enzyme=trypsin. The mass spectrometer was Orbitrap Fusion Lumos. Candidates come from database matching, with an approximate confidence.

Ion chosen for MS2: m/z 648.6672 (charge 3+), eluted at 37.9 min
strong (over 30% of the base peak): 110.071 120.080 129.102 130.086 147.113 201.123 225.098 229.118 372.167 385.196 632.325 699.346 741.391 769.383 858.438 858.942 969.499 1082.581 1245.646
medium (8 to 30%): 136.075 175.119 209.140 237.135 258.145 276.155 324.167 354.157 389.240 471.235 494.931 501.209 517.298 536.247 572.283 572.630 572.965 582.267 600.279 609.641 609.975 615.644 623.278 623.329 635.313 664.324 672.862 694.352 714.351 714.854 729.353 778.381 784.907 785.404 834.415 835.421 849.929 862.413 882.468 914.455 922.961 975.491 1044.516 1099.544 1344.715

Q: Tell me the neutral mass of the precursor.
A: With 1.00728 as the proton mass, (m/z − 1.00728) × 3 = 1942.980 Da.

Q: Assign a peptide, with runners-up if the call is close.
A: VEFSHVYLSLHDQLEK [confident]

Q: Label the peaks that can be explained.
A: 110.071 imm(H) | 120.080 imm(F) | 129.102 y1-H2O | 130.086 y1-NH3 | 136.075 imm(Y) | 147.113 y1 | 201.123 a2 | 209.140 int(HV-CO) | 225.098 int(SH) | 229.118 b2 | 237.135 int(HV) | 258.145 y2-H2O | 276.155 y2 | 324.167 int(SHV) | 354.157 int(FSH-H2O) | 372.167 int(FSH) | 385.196 y6²⁺ | 389.240 y3 | 471.235 int(FSHV) | 501.209 int(EFSH) | 517.298 y4 | 572.283 a5 | 572.630 y14³⁺ | 572.965 y14³⁺ isotope | 582.267 b5-H2O | 600.279 b5 | 615.644 y15³⁺ | 623.329 y10²⁺ | 632.325 y5 | 672.862 y11²⁺ | 699.346 b6 | 714.351 b12²⁺ | 714.854 b12²⁺ isotope | 741.391 y12²⁺ | 769.383 y6 | 778.381 b13²⁺ | 784.907 y13²⁺ | 785.404 y13²⁺ isotope | 834.415 a7 | 849.929 y14-NH3²⁺ | 858.438 y14²⁺ | 858.942 y14²⁺ isotope | 862.413 b7 | 882.468 y7 | 914.455 y15-NH3²⁺ | 922.961 y15²⁺ | 969.499 y8 | 975.491 b8 | 1044.516 b9-H2O | 1082.581 y9 | 1245.646 y10 | 1344.715 y11